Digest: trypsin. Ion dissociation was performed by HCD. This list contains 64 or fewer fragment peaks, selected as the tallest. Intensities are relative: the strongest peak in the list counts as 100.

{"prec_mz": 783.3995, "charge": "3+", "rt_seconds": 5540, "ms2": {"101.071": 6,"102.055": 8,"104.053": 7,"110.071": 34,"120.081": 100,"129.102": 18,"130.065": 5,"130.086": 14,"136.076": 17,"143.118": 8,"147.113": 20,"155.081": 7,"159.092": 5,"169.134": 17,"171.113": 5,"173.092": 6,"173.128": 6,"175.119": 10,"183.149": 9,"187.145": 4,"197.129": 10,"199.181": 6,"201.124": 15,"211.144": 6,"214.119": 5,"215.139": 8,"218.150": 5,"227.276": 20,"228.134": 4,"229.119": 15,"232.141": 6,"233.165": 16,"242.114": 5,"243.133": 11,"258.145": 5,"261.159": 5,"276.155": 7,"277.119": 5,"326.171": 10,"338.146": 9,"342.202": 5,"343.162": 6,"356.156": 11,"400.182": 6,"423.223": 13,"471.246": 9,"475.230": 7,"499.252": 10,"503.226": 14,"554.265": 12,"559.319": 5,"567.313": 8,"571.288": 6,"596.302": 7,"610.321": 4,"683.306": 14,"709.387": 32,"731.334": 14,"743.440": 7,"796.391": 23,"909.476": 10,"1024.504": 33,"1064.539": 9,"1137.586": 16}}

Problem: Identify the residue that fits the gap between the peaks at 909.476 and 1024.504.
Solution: The separation is 115.028, consistent with aspartate (D) at residue mass 115.027.

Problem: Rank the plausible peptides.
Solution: VGIGGDPIPGSNFIDILEMFEK (prob. 0.99)

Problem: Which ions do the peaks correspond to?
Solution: 147.113 -> y1, 276.155 -> y2, 423.223 -> y3, 554.265 -> y4, 683.306 -> y5, 796.391 -> y6, 909.476 -> y7, 1024.504 -> y8, 1137.586 -> y9, 499.252 -> b6, 596.302 -> b7, 709.387 -> b8, 1064.539 -> b12, 130.086 -> y1-NH3, 258.145 -> y2-H2O, 129.102 -> a2, 143.118 -> internal GI-CO, 155.081 -> internal PG, 171.113 -> internal GI, 183.149 -> internal PI-CO, 201.124 -> internal ID-CO, 211.144 -> internal PI, 215.139 -> internal LE-CO, 228.134 -> internal GIG, 229.119 -> internal ID, 233.165 -> internal FI-CO, 242.114 -> internal PGS, 243.133 -> internal LE, 261.159 -> internal FI, 277.119 -> internal FE, 326.171 -> internal DPI, 342.202 -> internal IDI, 343.162 -> internal IGGD, 356.156 -> internal PGSN, 471.246 -> internal DILE, 503.226 -> internal PGSNF, 102.055 -> imm E, 104.053 -> imm M, 120.081 -> imm F